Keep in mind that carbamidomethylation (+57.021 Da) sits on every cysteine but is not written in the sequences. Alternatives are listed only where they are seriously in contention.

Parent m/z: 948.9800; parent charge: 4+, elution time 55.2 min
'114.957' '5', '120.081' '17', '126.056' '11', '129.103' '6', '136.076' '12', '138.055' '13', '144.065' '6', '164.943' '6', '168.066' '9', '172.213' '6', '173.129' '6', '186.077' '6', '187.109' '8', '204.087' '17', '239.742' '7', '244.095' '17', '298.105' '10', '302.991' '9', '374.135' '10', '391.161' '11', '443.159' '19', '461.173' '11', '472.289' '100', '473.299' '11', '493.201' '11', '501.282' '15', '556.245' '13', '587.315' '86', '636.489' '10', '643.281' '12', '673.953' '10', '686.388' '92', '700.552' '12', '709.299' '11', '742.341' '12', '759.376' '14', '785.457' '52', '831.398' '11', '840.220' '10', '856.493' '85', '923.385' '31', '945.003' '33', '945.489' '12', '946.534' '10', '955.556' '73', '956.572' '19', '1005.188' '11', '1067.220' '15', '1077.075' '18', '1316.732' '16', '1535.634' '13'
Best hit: [Carbamyl]-QFFEDRHSAIKLRPKEGETYFDVVAVVDPVTR picked at isotope +1
Certainty: low
Observed mass: 3791.891 Da (M+1 peak)
Assignments:
| m/z | ion |
|---|---|
| 120.081 | Imm-F |
| 136.076 | Imm-Y |
| 472.289 | y4 |
| 587.315 | y5 |
| 686.388 | y6 |
| 785.457 | y7 |
| 856.493 | y8 |
| 955.556 | y9 |
| 1316.732 | y12 |

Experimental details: Sample: Homo sapiens. MS2 fragmentation method: HCD.